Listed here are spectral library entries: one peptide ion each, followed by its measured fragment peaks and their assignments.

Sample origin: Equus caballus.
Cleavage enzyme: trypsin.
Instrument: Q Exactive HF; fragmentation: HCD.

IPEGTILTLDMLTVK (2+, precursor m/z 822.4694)
(159.091 323)
(171.114 96)
(175.118 94)
(183.149 287) = a(2)
(199.108 211)
(211.144 256) = b(2)
(212.103 218)
(217.136 150)
(227.103 291)
(228.158 999)
(228.190 264)
(233.164 250)
(261.158 376)
(283.141 104)
(284.126 184) = internal PEG
(294.181 252)
(299.136 152)
(330.167 95) = internal TLD
(347.230 204) = y(3)
(367.163 193)
(385.172 227) = internal PEGT
(460.313 97) = y(4)
(480.247 186) = b(5)-H2O
(498.258 142) = b(5)
(546.266 110)
(550.295 127)
(553.248 123)
(583.343 164) = a(6)
(591.352 158) = y(5)
(595.786 101)
(611.344 227) = b(6)
(706.383 115) = y(6)
(756.927 98) = y(14)-H2O++
(757.423 235) = y(14)-NH3++
(765.930 523) = y(14)++
(819.460 189) = y(7)
(819.892 109)
(828.394 276)
(920.517 362) = y(8)
(921.499 232)
(936.432 126)
(941.479 189)
(967.460 120)
(1007.474 93)
(1008.473 98)
(1026.456 129)
(1028.501 319)
(1033.600 524) = y(9)
(1035.593 128)
(1054.534 167)
(1065.534 151)
(1067.465 95)
(1105.478 95)
(1146.679 197) = y(10)
(1157.546 260)
(1164.654 105)
(1165.661 201)
(1184.612 108) = b(11)
(1286.566 343)
(1304.759 321) = y(12)
(1326.611 98)
(1385.658 277)
(1433.786 215) = y(13)
(1434.775 231)
Posterior probability: 0.99

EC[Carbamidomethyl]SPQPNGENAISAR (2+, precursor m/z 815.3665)
(157.695 21)
(167.034 25)
(175.119 26) = y(1)
(181.061 20)
(184.694 23)
(186.702 23)
(198.123 50) = internal PQ-CO
(226.118 324) = internal PQ
(228.146 46) = y(2)-H2O
(228.178 196)
(262.083 20) = a(2)
(268.093 45)
(272.070 49) = b(2)-H2O
(274.093 69)
(286.105 61)
(290.080 51) = b(2)
(292.101 26)
(295.140 29) = internal SPQ-H2O
(313.152 54) = internal SPQ
(333.188 120) = y(3)
(355.071 37)
(359.104 46) = b(3)-H2O
(377.112 50) = b(3)
(446.269 22) = y(4)
(473.184 46) = internal C[Carbamidomethyl]SPQ
(514.757 110) = y(10)++
(517.307 31) = y(5)
(569.785 39) = y(11)-H2O++
(602.227 22) = b(5)
(618.801 57) = y(12)-NH3++
(627.317 120) = y(12)++
(631.356 58) = y(6)
(661.823 22) = y(13)-H2O++
(670.836 81) = y(13)++
(760.392 25) = y(7)
(817.423 73) = y(8)
(931.457 40) = y(9)
(1011.490 42) = y(10)-NH3
(1028.512 999) = y(10)
(1028.795 32)
(1139.541 40) = y(11)-NH3
(1253.622 242) = y(12)
(1340.657 63) = y(13)
Posterior probability: 0.99

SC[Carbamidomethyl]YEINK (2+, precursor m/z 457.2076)
(102.055 36) = Imm-E
(105.066 999)
(110.071 65)
(119.655 23)
(120.081 201)
(129.102 459) = y(1)-H2O
(130.086 119) = y(1)-NH3
(131.081 138)
(133.043 84) = Imm-C(cam)
(135.039 35)
(136.076 288) = Imm-Y
(147.113 309) = y(1)
(175.119 47)
(196.006 50)
(199.070 24)
(209.091 29)
(212.103 64)
(213.033 255)
(215.138 23)
(220.075 206) = a(2)
(226.119 118)
(228.132 35)
(228.150 49)
(228.180 145)
(231.044 26)
(243.144 50) = y(4)-H2O++
(244.129 153) = y(2)-NH3
(248.070 446) = b(2)
(261.155 530) = y(2)
(265.119 73) = internal YE-CO
(279.076 30)
(283.144 81)
(293.113 310) = internal YE
(294.182 26)
(296.107 101) = internal C[Carbamidomethyl]Y-CO
(310.175 34)
(320.125 37)
(324.102 36) = internal C[Carbamidomethyl]Y
(339.204 29)
(358.210 75)
(374.143 23)
(374.239 308) = y(3)
(375.142 23)
(404.686 34) = y(6)-H2O++
(405.184 37) = y(6)-NH3++
(406.197 54) = internal YEI
(411.137 61) = b(3)
(413.693 106) = y(6)++
(448.225 23)
(448.695 28) = parent-NH3++
(453.145 71) = internal C[Carbamidomethyl]YE
(485.272 87) = y(4)-H2O
(489.157 23)
(503.285 275) = y(4)
(520.240 63) = internal YEIN
(538.248 28)
(540.177 38) = b(4)
(562.276 34)
(649.318 37) = y(5)-NH3
(666.345 759) = y(5)
(668.311 28)
(766.352 23)
(815.364 92)
(826.381 62) = y(6)
Posterior probability: 0.99

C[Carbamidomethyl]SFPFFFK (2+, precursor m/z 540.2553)
(116.017 55)
(120.071 107)
(120.081 947) = Imm-F
(129.103 236) = y(1)-H2O
(130.065 80)
(130.087 120) = y(1)-NH3
(133.043 340) = a(1)
(136.076 101)
(139.050 141)
(147.113 305) = y(1)
(157.061 240)
(161.038 85)
(175.055 165)
(185.038 66)
(203.049 100)
(217.134 247) = internal FP-CO
(220.075 457) = a(2)
(228.143 77)
(228.169 999)
(230.060 177) = b(2)-H2O
(245.129 485) = internal FP
(248.070 373) = b(2)
(283.046 95)
(294.182 385) = y(2)
(301.056 102)
(341.192 67)
(343.191 87) = y(5)++
(377.129 240) = b(3)-H2O
(384.236 62)
(392.196 459) = internal FPF
(395.139 102) = b(3)
(441.248 262) = y(3)
(442.260 64)
(511.271 119)
(512.268 77)
(564.244 75)
(588.322 149) = y(4)
(639.302 59)
(681.370 251)
(685.372 882) = y(5)
(832.436 252) = y(6)
(833.450 224)
(919.471 63) = y(7)
(920.478 111)
Posterior probability: 0.99

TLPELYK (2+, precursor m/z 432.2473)
(98.984 41)
(101.071 52)
(104.053 99)
(110.071 57)
(117.293 27)
(120.080 52)
(129.102 95) = y(1)-H2O
(130.087 49) = y(1)-NH3
(136.077 36) = Imm-Y
(143.118 42)
(147.113 119) = y(1)
(155.116 30)
(156.077 117)
(157.133 62)
(158.100 50)
(171.149 34)
(173.128 256)
(175.119 29)
(185.130 37)
(185.165 474)
(186.124 42)
(187.144 999) = a(2)
(199.109 46)
(201.123 78)
(203.122 121)
(205.117 79)
(213.159 203)
(215.140 149) = b(2)
(227.103 125)
(228.147 83)
(228.179 346)
(231.117 42)
(233.096 28)
(235.119 153)
(246.183 60)
(253.130 567)
(260.195 29)
(284.197 78) = a(3)
(310.176 82) = y(2)
(325.182 255) = y(5)++
(340.186 229) = internal LPE
(368.156 61)
(418.233 39)
(419.232 27)
(423.264 116) = y(3)
(467.225 50)
(475.253 60)
(490.291 27)
(503.253 54) = internal PELY
(518.303 41)
(539.305 67)
(549.281 89)
(552.304 44) = y(4)
(580.307 43)
(603.366 56)
(630.386 62)
(631.381 81)
(639.384 34)
(649.355 619) = y(5)
(649.484 37)
(651.342 175)
(662.367 211)
(731.459 30)
(732.424 35)
Posterior probability: 0.98

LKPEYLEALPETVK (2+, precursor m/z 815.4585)
(157.134 157)
(159.092 999)
(173.129 108)
(179.049 112)
(185.129 98)
(186.123 90)
(187.087 76)
(187.108 71)
(199.108 137)
(201.123 103)
(212.103 83)
(227.103 330)
(228.162 475)
(242.186 138) = b(2)
(246.125 107)
(261.156 81)
(274.120 110)
(329.127 88)
(333.087 73)
(342.113 133)
(369.190 82)
(390.167 282) = internal PEY
(503.250 97) = internal PEYL
(527.232 77)
(573.326 486) = y(5)
(632.286 82)
(633.289 87)
(679.324 77)
(686.408 145) = y(6)
(694.868 444) = y(12)++
(703.326 150) = internal PEYLEA
(714.323 88)
(722.856 95)
(723.357 100)
(757.450 190) = y(7)
(758.919 108) = y(13)++
(797.360 75)
(803.335 100)
(803.840 211)
(804.339 234)
(846.362 80)
(854.367 113)
(854.869 150)
(855.358 133)
(886.490 327) = y(8)
(915.456 70)
(924.555 125)
(947.919 71)
(948.412 101)
(980.430 79)
(999.588 219) = y(9)
(1002.479 183)
(1003.497 87)
(1028.427 92)
(1117.492 88)
(1118.499 102)
(1162.641 307) = y(10)
(1274.604 106)
(1291.675 98) = y(11)
(1343.649 78)
(1388.730 629) = y(12)
(1444.704 94)
(1606.680 90)
(1607.667 168)
Posterior probability: 0.99